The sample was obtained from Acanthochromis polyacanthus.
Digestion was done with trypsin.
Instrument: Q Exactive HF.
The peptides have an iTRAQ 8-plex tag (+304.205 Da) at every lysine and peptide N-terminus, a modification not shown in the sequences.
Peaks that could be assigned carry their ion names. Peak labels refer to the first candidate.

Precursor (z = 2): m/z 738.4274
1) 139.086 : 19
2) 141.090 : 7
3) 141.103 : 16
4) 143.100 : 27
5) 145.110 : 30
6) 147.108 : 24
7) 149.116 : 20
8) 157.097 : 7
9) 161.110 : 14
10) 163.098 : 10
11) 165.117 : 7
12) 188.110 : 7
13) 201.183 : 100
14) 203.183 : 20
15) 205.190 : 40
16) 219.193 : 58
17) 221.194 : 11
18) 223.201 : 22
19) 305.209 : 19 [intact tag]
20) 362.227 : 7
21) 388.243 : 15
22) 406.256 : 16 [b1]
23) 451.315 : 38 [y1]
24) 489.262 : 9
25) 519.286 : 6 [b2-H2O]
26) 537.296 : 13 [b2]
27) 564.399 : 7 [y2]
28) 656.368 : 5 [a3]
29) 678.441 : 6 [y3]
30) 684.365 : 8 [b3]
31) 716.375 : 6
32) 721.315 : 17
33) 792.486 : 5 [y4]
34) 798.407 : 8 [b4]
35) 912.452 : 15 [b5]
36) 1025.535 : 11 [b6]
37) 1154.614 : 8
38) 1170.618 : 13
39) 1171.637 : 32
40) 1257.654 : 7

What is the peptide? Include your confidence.
TMFNNLK, firm, 99%

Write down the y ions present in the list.
y1, y2, y3 and y4.

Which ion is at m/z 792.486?
The peak at m/z 792.486 comes from y4, that is, the last 4 residues (NNLK), charge 1+.

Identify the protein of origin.
ATP synthase subunit d, mitochondrial (A0A3Q1G8K0), residues 26 to 32.